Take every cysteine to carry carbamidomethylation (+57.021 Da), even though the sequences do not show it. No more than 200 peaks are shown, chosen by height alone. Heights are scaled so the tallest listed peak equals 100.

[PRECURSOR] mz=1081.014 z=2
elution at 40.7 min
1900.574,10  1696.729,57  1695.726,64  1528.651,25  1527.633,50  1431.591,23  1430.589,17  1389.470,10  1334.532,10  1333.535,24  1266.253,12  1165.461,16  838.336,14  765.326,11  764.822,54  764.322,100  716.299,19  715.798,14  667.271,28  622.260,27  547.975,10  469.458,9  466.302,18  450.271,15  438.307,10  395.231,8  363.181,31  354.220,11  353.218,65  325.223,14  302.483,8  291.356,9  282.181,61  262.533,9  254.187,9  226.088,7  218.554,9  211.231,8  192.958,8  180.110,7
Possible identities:
  ALPALPAPPPPGEDTDSGN(+0.98)GMR (85%)
PTMs: deamidation on N19
Elemental formula: C92H145N25O33S
Cleavages seen: 9 of 21
Source protein: Uncharacterized protein (CTHT_0007020, G0RYK5)
Position in protein: 128-149
Organism: Chaetomium thermophilum
Observed mass: 2160.013 Da
Assignments: [(363.181, "y3+"), (622.260, "y6+"), (838.336, "y8+"), (1333.535, "y13+"), (667.271, "y13++"), (1430.589, "y14+"), (715.798, "y14++"), (1527.633, "y15+"), (764.322, "y15++"), (1695.726, "y17+"), (282.181, "b3+"), (353.218, "b4+"), (466.302, "b5+"), (254.187, "a3+"), (325.223, "a4+"), (438.307, "a5+"), (450.271, "int. PALPA"), (354.220, "b4+ iso1"), (716.299, "y14++ iso1"), (764.822, "y15++ iso1"), (765.326, "y15++ iso2"), (1334.532, "y13+ iso1"), (1431.591, "y14+ iso1"), (1696.729, "y17+ iso1")]

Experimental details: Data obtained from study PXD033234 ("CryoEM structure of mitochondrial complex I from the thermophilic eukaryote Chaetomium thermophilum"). Origin (species): Thermochaetoides thermophila. Sample details: material: purified mitochondrial complex I. Protein digestion was performed with trypsin. Which instrument and fragmentation? Orbitrap Fusion Lumos and HCD.